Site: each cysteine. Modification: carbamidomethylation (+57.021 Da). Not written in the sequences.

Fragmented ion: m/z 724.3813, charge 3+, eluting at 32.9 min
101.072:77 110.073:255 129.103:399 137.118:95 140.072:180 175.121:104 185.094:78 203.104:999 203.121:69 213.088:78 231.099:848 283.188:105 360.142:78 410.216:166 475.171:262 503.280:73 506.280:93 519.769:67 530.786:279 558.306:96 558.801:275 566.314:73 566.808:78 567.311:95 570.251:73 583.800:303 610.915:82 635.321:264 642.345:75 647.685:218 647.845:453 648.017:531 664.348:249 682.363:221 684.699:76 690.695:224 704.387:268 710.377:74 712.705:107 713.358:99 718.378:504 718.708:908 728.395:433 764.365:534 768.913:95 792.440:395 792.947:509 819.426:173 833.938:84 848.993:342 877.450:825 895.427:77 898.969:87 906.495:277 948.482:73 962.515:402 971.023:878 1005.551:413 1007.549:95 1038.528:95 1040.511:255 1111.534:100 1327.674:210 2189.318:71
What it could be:
* TEEDLKKGHQKLEEMVTR (confidence 0.99)
Mods: none
Molecular formula: C91H155N27O32S
Calculated monoisotopic mass: 2170.1052 Da
Precursor error: +7.8 ppm
Backbone bonds with an ion: 15 of 17
Protein: Tumor susceptibility gene 101 protein (TSG101, Q99816)
Position in protein: 259-276
Measured neutral mass: 2170.122 Da
Order not shown by the fragments: G8-H9, M15-V16
What each peak is:
101.072 77 imm. Q
110.073 255 imm. H
129.103 399 unassigned
137.118 95 unassigned
140.072 180 unassigned
175.121 104 y1
185.094 78 unassigned
203.104 999 a2
203.121 69 unassigned
213.088 78 b2-H2O
231.099 848 b2
283.188 105 unassigned
360.142 78 b3
410.216 166 unassigned
475.171 262 b4
503.280 73 y8++
506.280 93 y4
519.769 67 b9++
530.786 279 unassigned
558.306 96 y9-H2O++
558.801 275 y9-NH3++
566.314 73 unassigned
566.808 78 unassigned
567.311 95 y9++
570.251 73 b5-H2O
583.800 303 b10++
610.915 82 unassigned
635.321 264 y5
642.345 75 unassigned
647.685 218 y16+++
647.845 453 b11++
648.017 531 unassigned
664.348 249 y11++
682.363 221 unassigned
684.699 76 unassigned
690.695 224 y17+++
704.387 268 b12++
710.377 74 unassigned
712.705 107 unassigned
713.358 99 unassigned
718.378 504 precursor-H2O+++
718.708 908 precursor-NH3+++
728.395 433 y12++
764.365 534 y6
768.913 95 b13++
792.440 395 y13++
792.947 509 y13++ iso1
819.426 173 unassigned
833.938 84 unassigned
848.993 342 y14++
877.450 825 y7
895.427 77 unassigned
898.969 87 unassigned
906.495 277 y15++
948.482 73 b16++
962.515 402 y16-NH3++
971.023 878 y16++
1005.551 413 y8
1007.549 95 unassigned
1038.528 95 b9
1040.511 255 unassigned
1111.534 100 unassigned
1327.674 210 y11
2189.318 71 unassigned

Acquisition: The specimen is from Homo sapiens. Conditions of this sample: extract: whole proteome; method: triplex SILAC (light/medium/heavy), basic reversed-phase fractionation, Q Exactive; silac mix: light lenalidomide 1 uM, medium lenalidomide 10 uM, heavy DMSO; fraction: 01. Proteins were proteolysed with trypsin. MS2 fragmentation method: HCD.